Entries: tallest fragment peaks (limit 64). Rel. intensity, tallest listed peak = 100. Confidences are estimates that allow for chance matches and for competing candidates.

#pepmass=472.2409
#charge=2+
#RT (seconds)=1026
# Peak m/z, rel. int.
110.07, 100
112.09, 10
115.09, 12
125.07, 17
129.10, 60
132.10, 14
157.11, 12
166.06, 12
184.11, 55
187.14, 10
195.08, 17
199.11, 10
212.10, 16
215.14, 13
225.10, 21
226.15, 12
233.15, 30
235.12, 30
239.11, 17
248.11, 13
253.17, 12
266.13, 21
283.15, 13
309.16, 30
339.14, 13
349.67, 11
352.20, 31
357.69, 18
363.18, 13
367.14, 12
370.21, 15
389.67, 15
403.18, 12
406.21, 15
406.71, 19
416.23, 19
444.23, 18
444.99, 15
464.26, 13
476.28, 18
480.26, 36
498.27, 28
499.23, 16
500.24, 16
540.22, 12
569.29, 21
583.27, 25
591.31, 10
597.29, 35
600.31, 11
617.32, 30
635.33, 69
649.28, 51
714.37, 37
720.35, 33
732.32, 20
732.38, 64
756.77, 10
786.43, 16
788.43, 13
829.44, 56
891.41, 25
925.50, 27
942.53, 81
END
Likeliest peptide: NPPHGAHTL
Probability correct: 99%
Modifications: none; Error: +0.1 ppm; Cleavages seen: 6 of 8; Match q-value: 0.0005; From protein: Leukocyte receptor cluster member 8 (LENG8, Q96PV6); Residues: 171-179; Protein's organism: Homo sapiens; Precursor neutral mass: 942.467 Da
Marked peaks: 110.07: H immonium, 132.10: y1, 184.11: a2, 195.08: b2-NH3, 212.10: b2, 215.14: y2-H2O, 233.15: y2, 235.12: internal PH, 239.11: internal HT, 266.13: internal HGA, 352.20: y3-H2O, 357.69: y7-H2O^2, 363.18: internal PHGA, 370.21: y3, 403.18: internal HGAH, 406.21: y8-H2O^2, 480.26: y5-H2O, 498.27: y5, 500.24: internal PHGAH, 597.29: internal PPHGAH, 617.32: y6-H2O, 635.33: y6, 714.37: y7-H2O, 732.38: y7

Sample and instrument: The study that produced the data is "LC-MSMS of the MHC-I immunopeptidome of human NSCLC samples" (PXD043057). Species of origin: Homo sapiens. Experimental condition: material: lung tumor tissue; clinical group: non-small cell lung carcinoma; extract: MHC class I immunoprecipitation (W6/32), eluted peptides. No enzymatic digestion preceded the measurement of these peptides. Spectra from orbitrap.